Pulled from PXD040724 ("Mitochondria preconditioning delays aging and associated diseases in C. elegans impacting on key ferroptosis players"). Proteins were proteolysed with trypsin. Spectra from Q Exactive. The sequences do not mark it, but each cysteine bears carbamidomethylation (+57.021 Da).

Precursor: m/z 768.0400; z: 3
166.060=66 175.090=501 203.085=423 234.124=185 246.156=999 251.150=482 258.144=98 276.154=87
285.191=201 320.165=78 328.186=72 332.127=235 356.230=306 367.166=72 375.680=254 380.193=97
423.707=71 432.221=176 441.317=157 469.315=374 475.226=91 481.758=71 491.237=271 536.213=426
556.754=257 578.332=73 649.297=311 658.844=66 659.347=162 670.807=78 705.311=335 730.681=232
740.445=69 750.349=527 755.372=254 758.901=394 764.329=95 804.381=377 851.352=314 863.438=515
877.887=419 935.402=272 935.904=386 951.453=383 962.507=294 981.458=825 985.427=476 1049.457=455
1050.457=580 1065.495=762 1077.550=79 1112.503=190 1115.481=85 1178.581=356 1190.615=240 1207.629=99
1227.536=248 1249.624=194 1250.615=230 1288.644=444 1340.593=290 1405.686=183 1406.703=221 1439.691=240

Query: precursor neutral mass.
Neutral mass = 3 × (m/z − 1.00728) = 2301.098 Da.

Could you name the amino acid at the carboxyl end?
K, lysine.

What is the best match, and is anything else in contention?
  LHENQQIVIDMPEHNVEEK, probability 0.99

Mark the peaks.
251.150 b2
258.144 y2-H2O
276.154 y2
328.186 internal VID
367.166 b6-NH3(2+)
375.680 b6(2+)
380.193 b3
423.707 b7-NH3(2+)
432.221 b7(2+)
481.758 b8(2+)
491.237 y8(2+)
556.754 y9(2+)
670.807 y11(2+)
750.349 b6
755.372 y6
863.438 b7
962.507 b8
981.458 y8
1112.503 y9
1190.615 b10
1227.536 y10
1340.593 y11
1439.691 y12
Probably mixed in: KGVAINFVTENDAR/2 at m/z 767.40, with y2 246.156, b3 285.191, b4 356.230, b5 469.315, y4 475.226, y6 705.311, y7 804.381, y8 951.453, y9 1065.495, y10 1178.581, y11 1249.624, b12 1288.644